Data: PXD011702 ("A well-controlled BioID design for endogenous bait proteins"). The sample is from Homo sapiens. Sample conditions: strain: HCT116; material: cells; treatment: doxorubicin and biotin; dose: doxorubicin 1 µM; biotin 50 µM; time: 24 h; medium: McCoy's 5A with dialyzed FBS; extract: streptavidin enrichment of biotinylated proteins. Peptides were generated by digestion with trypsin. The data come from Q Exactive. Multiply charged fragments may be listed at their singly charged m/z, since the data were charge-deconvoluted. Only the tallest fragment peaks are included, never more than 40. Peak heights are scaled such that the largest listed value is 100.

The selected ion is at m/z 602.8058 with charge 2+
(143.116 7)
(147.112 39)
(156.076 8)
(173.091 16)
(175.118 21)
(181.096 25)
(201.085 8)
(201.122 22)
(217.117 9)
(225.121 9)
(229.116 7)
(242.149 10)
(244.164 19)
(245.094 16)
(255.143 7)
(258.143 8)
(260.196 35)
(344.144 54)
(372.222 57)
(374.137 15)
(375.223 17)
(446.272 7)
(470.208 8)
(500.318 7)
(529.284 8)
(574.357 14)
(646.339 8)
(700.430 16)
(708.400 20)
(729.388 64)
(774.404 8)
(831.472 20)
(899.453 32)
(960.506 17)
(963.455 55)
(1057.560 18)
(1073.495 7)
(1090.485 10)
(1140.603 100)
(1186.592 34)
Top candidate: M[Oxidation]PEMSIKPQK [secure, 99%]
Modifications: oxidation on M1
Error: -1.8 ppm
Matched intensity: 29%
Bonds covered: 7 of 9
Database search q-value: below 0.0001
Organism: Homo sapiens
Identified fragments:
(143.116 7) unassigned
(147.112 39) y_1
(156.076 8) unassigned
(173.091 16) unassigned
(175.118 21) unassigned
(181.096 25) b_2-CH4SO
(201.085 8) unassigned
(201.122 22) unassigned
(217.117 9) unassigned
(225.121 9) unassigned
(229.116 7) unassigned
(242.149 10) unassigned
(244.164 19) unassigned
(245.094 16) b_2
(255.143 7) unassigned
(258.143 8) y_2-NH3
(260.196 35) unassigned
(344.144 54) unassigned
(372.222 57) y_3
(374.137 15) b_3
(375.223 17) unassigned
(446.272 7) unassigned
(470.208 8) unassigned
(500.318 7) y_4
(529.284 8) y_9^2
(574.357 14) unassigned
(646.339 8) unassigned
(700.430 16) y_6
(708.400 20) unassigned
(729.388 64) unassigned
(774.404 8) unassigned
(831.472 20) y_7
(899.453 32) unassigned
(960.506 17) y_8
(963.455 55) unassigned
(1057.560 18) y_9
(1073.495 7) unassigned
(1090.485 10) unassigned
(1140.603 100) unassigned
(1186.592 34) unassigned